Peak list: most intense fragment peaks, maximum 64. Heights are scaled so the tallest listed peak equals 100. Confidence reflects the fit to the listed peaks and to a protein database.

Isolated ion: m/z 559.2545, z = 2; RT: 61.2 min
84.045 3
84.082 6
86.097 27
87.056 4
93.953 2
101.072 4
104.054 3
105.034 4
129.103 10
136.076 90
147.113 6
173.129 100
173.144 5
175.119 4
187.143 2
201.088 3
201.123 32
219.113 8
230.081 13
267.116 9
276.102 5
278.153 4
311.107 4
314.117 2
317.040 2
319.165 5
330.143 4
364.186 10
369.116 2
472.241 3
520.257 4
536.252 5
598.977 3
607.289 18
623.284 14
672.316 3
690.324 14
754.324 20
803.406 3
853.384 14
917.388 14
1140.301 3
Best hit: SLYM(+15.99)SGGQMK
Confidence in the match: more likely than not, 80%
Other candidates: SLYMSGGQM(+15.99)K (less likely, 15%)
Protein: Pyruvate dehydrogenase E1 component subunit beta (LtaPh_2518000, A0A640KP99)
Protein positions: 122-131
Species: Leishmania tarentolae
Measured neutral mass: 1116.494 Da
Labelled peaks, taking the likeliest candidate: 84.045 (immonium Q-17); 84.082 (immonium K-17); 86.097 (immonium L/I); 101.072 (immonium Q); 104.054 (immonium M); 129.103 (y1-18); 136.076 (immonium Y); 147.113 (y1); 173.129 (a2); 201.123 (b2); 278.153 (y2); 311.107 (internal YM(+15.99)); 330.143 (internal SGGQ); 364.186 (b3); 520.257 (y5); 607.289 (y6); 690.324 (y7-64); 754.324 (y7); 853.384 (y8-64); 917.388 (y8)

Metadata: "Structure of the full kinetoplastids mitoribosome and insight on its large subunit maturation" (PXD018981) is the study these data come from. Species listed for the study: Leishmania tarentolae and Trypanosoma cruzi cruzi. Digested with trypsin. For these measurements the instrument was Q Exactive.